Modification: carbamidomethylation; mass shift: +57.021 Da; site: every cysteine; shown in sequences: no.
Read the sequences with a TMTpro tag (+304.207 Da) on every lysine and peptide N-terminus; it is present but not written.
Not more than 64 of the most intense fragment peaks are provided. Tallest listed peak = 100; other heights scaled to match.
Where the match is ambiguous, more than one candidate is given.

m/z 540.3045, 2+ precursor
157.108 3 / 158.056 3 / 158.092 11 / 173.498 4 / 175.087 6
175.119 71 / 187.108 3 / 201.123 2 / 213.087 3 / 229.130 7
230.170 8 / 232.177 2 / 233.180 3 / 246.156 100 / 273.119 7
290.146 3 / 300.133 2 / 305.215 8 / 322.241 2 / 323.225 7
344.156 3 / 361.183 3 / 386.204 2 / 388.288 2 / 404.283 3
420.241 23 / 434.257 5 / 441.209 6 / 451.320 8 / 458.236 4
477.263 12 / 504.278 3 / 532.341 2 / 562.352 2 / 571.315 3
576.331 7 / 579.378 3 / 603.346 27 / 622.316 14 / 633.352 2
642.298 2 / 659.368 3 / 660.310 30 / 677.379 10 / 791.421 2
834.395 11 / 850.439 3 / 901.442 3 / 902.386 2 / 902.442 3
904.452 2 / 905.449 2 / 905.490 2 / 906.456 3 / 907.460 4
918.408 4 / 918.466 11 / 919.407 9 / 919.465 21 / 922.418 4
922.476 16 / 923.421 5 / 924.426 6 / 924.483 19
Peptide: GDVTIDR
Match confidence: 0.98
Molecular formula: C39[13C]7H79N11[15N]2O16 | Error: +0.1 ppm | Explained intensity: 30% | Cleavages seen: 5 of 6 | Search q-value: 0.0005
Peak assignments:
ion	m/z
y1	175.119
y5	603.346
b2	477.263
y1-NH3	158.092
b4	677.379
tag ion	305.215
y2-NH3	273.119
b3	576.331
y2	290.146
b4-H2O	659.368
y1-H2O	157.108
y4	504.278
y3-NH3	386.204
b6	905.490

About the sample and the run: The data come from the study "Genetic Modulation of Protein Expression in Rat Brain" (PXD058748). The sample under study is from Rattus norvegicus. The sample: material: whole brain. Proteolysis was carried out with trypsin. Instrument and fragmentation method: Orbitrap Fusion, HCD.